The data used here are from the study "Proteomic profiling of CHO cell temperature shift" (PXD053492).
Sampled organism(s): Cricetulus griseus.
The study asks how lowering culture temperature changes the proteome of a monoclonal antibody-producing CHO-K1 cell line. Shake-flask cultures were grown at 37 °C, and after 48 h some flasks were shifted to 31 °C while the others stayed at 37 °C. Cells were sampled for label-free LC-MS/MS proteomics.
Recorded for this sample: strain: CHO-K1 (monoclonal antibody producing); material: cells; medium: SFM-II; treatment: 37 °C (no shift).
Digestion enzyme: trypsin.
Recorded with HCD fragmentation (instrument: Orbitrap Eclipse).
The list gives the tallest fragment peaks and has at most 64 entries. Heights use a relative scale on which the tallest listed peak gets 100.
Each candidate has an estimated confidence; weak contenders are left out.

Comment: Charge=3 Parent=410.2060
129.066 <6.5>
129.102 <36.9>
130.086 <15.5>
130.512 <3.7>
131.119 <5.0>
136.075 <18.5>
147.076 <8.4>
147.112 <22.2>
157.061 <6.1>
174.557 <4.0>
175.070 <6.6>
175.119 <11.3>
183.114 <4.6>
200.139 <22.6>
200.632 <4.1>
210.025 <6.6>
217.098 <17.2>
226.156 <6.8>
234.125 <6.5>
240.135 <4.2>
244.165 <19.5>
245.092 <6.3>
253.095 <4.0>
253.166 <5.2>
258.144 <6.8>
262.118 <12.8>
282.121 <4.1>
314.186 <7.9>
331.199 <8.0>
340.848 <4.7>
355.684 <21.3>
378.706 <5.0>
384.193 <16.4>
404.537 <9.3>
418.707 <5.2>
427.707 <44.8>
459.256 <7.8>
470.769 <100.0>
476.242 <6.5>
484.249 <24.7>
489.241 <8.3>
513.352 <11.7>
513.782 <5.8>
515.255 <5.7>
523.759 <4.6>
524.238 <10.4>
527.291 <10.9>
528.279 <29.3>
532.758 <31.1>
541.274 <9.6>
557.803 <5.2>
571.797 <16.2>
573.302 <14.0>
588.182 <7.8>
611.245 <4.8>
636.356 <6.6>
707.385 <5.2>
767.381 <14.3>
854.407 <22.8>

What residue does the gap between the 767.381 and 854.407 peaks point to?
Peak-to-peak difference 87.026; matches serine (S), residue mass 87.032.

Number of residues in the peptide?
11 residues.

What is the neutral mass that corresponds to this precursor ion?
Using (m/z − 1.00728) × 3, the mass is 1227.596 Da.

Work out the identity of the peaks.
{"147.112": "y1+ +K", "244.165": "y2+ +P", "331.199": "y3+ +S", "459.256": "y4+ +Q", "573.302": "y5+ +N", "355.684": "y6++ +H", "767.381": "y7+ +G", "384.193": "y7++", "854.407": "y8+ +S", "427.707": "y8++", "484.249": "y9++ +L", "541.274": "y10++ +N", "262.118": "b2+ +FN", "129.102": "y1-H2O+", "130.086": "y1-NH3+", "226.156": "y2-H2O+", "418.707": "y8-H2O++", "245.092": "b2-NH3+", "532.758": "b10-H2O++", "234.125": "a2+", "404.537": "precursor-NH3+++", "240.135": "int LSG-H2O", "258.144": "int LSG", "282.121": "int SGH"}

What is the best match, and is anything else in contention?
FNLSGHNQSPK [confident, 99%]

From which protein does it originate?
Anaphase-promoting complex subunit 1 (Anapc1, A0A8C2N0R8), residues 369 to 379; the same sequence is also encoded elsewhere (other genes: 1).

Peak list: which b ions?
b2.

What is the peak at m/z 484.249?
m/z 484.249 = y9++; the last 9 residues (LSGHNQSPK), charge 2+.